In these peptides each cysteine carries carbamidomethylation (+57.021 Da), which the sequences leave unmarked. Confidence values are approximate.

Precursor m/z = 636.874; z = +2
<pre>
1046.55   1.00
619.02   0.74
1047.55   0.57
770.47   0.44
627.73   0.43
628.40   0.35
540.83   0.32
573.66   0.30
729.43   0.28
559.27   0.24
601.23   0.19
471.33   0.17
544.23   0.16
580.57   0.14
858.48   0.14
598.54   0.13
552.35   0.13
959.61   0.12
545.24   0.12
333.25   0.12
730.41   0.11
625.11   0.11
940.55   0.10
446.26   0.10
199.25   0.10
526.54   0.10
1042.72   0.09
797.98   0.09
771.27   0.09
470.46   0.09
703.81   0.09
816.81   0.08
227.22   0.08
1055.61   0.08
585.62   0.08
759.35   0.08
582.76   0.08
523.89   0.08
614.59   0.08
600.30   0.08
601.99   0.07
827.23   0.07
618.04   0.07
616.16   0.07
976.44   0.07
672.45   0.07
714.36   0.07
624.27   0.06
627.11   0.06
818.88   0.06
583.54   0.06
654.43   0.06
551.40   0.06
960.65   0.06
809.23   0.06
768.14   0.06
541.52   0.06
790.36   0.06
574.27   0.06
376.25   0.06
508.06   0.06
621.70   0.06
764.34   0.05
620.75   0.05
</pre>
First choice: LISTEGIIIDAK
Estimated confidence: 99%
Modifications: none | Monoisotopic mass: 1271.7337 Da | Share of listed intensity explained: 46% | Bond coverage: 10 of 11 | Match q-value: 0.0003 | Protein match: Probable N-acetyl-gamma-glutamyl-phosphate reductase, chloroplastic (KP509_32G054000, A0A8T2QVD2) | Protein positions: 226-237 | Taxon: Ceratopteris richardii
Assigned peaks: {"a2": 199.25, "b2": 227.22, "y3": 333.25, "y4": 446.26, "y10^2+": 523.89, "b5": 544.23, "y5": 559.27, "y11^2+": 580.57, "b6": 601.23, "precursor-H2O^2+": 627.73, "y6-H2O": 654.43, "y6": 672.45, "b7": 714.36, "y7": 729.43, "y7 M+1": 730.41, "y8": 858.48, "b9": 940.55, "y9": 959.61, "y9 M+1": 960.65, "y10": 1046.55, "y10 M+1": 1047.55, "b10": 1055.61}

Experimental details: The sample comes from Ceratopteris richardii. Experimental condition: run type: fraction series; material: frond extract; extract: native extract, size exclusion chromatography. Proteolysis was carried out with trypsin. Which instrument? Orbitrap Fusion. Fragments were measured at unit resolution, so match them within 0.5 m/z.